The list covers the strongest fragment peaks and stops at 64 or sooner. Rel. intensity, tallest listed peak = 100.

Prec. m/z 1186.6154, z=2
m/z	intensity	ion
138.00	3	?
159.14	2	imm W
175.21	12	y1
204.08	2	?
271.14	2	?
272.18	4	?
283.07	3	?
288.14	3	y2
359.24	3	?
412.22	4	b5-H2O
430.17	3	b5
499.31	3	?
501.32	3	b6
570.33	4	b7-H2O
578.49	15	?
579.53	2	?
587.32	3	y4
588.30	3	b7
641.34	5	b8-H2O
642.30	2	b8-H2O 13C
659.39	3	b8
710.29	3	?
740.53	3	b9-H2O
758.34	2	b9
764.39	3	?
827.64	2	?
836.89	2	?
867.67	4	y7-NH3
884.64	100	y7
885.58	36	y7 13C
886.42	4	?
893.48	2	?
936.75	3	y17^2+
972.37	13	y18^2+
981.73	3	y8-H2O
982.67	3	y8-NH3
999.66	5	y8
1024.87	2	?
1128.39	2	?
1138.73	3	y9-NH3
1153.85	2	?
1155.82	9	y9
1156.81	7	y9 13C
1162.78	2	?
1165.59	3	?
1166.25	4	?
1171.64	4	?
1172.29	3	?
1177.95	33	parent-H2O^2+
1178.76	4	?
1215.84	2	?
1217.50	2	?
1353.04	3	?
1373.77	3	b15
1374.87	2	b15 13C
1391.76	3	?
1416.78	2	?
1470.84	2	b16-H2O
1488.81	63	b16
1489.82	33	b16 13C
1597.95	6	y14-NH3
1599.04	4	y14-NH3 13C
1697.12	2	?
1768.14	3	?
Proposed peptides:
1. AASAEASAVSSAVDRDPSLWLLR (near certain, 99%)
Modified residues: none
Calculated mass: 2371.2132 Da
Mass error: +1.3 ppm
Share of listed intensity explained: 80%
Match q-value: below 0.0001
Species: Toxoplasma gondii
Stretches of unproven order: A1-E5, S10-D14, P17-L19, W20-L21

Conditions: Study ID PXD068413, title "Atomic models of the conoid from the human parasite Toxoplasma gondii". Origin (species): Toxoplasma gondii. The peptides result from digestion with trypsin. Run on Orbitrap Eclipse. Fragment m/z values are accurate only to about 0.5.